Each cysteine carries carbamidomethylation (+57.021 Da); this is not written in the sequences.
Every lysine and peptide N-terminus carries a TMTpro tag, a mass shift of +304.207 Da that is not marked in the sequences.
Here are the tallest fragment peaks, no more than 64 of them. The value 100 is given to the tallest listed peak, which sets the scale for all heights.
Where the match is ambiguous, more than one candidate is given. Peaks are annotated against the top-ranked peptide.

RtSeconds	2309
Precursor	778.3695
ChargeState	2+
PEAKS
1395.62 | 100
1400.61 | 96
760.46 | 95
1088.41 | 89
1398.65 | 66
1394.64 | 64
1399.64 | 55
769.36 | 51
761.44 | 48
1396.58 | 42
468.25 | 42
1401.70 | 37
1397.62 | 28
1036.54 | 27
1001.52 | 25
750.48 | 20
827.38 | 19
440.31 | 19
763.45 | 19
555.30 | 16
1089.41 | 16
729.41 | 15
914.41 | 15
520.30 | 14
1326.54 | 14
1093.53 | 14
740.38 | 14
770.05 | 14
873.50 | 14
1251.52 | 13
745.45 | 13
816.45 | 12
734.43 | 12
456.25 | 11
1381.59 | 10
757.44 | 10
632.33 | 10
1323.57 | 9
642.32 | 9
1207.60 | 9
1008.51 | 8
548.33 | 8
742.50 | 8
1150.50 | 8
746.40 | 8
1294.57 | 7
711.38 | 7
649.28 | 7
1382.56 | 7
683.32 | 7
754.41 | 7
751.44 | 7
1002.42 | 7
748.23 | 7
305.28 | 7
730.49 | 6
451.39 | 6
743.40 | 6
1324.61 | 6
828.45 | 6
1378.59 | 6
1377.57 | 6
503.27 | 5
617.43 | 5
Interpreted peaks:
y7	683.32
y10 +GSS	914.41
y11 +S	1001.52
y12 +S	1088.41
b1 +Y	468.25
b2 +S	555.30
b3 +S	642.32
b6 +GSS	873.50
b11	1324.61
b12 +G	1381.59
a1	440.31
prec-H2O(2+)	769.36
y11 M+1	1002.42
y12 M+1	1089.41
b12 M+1	1382.56
Candidate: YSSGSSSYGSGGR
Certainty: 0.75
Also possible: YSSGSSYSGSGGR (0.15); YSSSGSSYGSGGR (0.10)
Precursor neutral mass: 1554.724 Da

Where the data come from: The biological source of the sample is Homo sapiens. Sample details: strain: HEK293; material: streptavidin pulldown of cell lysate; extract: biotinylated proteins (BASU proximity labelling, streptavidin enrichment); mixed conditions: ZIKV sfRNA-BoxB or control RNA motif, Zika virus or mock infection. The sample was digested using trypsin. The spectra come from Q Exactive HF, and fragmentation was by CID. Fragments were measured at unit resolution, so match them within 0.5 m/z.